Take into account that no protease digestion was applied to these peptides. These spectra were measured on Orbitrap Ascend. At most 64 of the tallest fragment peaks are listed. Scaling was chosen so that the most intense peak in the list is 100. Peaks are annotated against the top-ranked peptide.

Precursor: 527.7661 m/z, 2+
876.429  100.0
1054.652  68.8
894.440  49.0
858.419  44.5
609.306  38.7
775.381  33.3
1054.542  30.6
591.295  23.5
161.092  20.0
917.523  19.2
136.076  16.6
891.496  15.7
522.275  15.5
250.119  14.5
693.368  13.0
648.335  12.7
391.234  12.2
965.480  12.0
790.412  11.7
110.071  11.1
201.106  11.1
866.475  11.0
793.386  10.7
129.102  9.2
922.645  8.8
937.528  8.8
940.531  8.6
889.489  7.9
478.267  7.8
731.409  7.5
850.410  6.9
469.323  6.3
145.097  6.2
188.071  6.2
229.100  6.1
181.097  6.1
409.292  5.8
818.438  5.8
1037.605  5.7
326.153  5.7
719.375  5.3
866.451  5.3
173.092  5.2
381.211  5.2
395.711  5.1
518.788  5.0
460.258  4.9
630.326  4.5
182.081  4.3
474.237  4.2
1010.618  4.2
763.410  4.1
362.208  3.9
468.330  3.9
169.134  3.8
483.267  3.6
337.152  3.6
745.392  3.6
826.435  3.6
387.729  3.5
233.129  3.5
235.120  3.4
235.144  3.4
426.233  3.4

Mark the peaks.
161.092: y2, 826.435: y9, 229.100: b2, 326.153: b3, 522.275: b5, 609.306: b6, 793.386: b8, 894.440: b9, 965.480: b10, 591.295: b6-H2O, 775.381: b8-H2O, 876.429: b9-H2O, 201.106: a2, 145.097: TA-CO internal, 173.092: TA internal, 381.211: PPVS internal, 391.234: PPPV internal, 478.267: PPPVS internal

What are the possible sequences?
MPPPVSPSTAA
Confidence in the match: high, 95%

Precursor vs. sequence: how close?
The error is +1.1 ppm relative to the theoretical m/z of 527.7655.

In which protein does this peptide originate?
Protein PRRC1 (PRRC1, Q96M27), residues 90 to 100.